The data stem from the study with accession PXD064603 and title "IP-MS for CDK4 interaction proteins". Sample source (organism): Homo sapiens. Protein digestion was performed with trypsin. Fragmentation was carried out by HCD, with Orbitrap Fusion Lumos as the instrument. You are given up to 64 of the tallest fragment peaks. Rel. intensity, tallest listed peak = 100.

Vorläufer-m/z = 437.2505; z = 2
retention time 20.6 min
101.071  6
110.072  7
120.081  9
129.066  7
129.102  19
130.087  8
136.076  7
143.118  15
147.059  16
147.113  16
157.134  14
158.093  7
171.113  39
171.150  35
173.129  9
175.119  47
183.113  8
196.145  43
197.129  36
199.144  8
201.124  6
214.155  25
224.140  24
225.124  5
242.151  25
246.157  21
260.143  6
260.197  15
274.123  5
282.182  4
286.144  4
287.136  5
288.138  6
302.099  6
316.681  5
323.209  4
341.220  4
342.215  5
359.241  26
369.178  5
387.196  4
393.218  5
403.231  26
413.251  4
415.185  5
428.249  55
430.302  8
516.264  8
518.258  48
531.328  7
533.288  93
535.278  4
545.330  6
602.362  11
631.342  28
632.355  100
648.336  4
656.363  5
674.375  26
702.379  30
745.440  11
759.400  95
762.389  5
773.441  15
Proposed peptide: QLVC[+71.0371]LAR [probable]
PTMs: propionamide on C4
Chemical formula: C37H68N12O10S
Error: -4.3 ppm
Measured neutral mass: 872.486 Da
Peaks accounted for:
a1 101.071
y1-NH3 158.093
y1 175.119
a2 214.155
b2-H2O 224.140
b2-NH3 225.124
b2 242.151
y2 246.157
int(C[+71.0371]L-CO) 260.143
int(VC[+71.0371]) 274.123
int(C[+71.0371]L) 288.138
y5++ 316.681
b3-H2O 323.209
b3 341.220
y3-NH3 342.215
y3 359.241
prec-H2O++ 428.249
y4-NH3 516.264
y4 533.288
y5 632.355
y6 745.440